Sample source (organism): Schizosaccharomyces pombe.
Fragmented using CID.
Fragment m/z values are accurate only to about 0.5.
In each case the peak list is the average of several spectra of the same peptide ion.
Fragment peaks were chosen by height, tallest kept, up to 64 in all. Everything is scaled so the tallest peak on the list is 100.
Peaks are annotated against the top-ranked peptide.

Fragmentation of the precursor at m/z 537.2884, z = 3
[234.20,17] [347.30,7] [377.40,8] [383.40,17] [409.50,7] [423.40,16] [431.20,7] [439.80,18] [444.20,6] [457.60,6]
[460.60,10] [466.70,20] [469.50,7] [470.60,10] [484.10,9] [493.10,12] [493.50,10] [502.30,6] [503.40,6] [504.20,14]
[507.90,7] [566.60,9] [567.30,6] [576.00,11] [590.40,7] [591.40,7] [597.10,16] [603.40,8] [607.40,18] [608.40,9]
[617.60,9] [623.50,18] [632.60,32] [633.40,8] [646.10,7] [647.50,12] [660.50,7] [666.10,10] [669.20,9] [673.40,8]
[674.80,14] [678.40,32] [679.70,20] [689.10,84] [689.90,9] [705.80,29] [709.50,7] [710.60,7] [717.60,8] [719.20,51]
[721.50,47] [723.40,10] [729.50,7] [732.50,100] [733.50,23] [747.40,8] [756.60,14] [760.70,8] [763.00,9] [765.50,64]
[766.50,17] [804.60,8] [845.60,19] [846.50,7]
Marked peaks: 732.50 b13(2+) or b6, 689.10 b12(2+), 765.50 y7, 632.60 b11(2+), 678.40 y6, 466.70 b8(2+), 845.60 b7, 439.80 y8(2+), 607.40 y5, 623.50 b11-18(2+), 234.20 y2, 766.50 y7+i, 383.40 y7(2+), 423.40 b7(2+), 576.00 b10(2+), 493.50 b9-18(2+), 723.40 b13-18(2+), 608.40 y5+i, 617.60 y11(2+), 377.40 b3, 603.40 b5, 660.50 y6-18, 846.50 b7+i, 590.40 y5-17, 347.30 y3, 502.30 b9(2+)
Best hit: KFTPEEISAM[Oxidation]ILSK (prob. 0.99)
PTMs: oxidation on M10; Formula: C72H120N16O23S; Theoretical neutral mass: 1608.8433 Da; Explained intensity: 55%; Bond coverage: 9 of 13; Protein match: Endoplasmic reticulum chaperone BiP (bip1, P36604); Protein's organism: Schizosaccharomyces pombe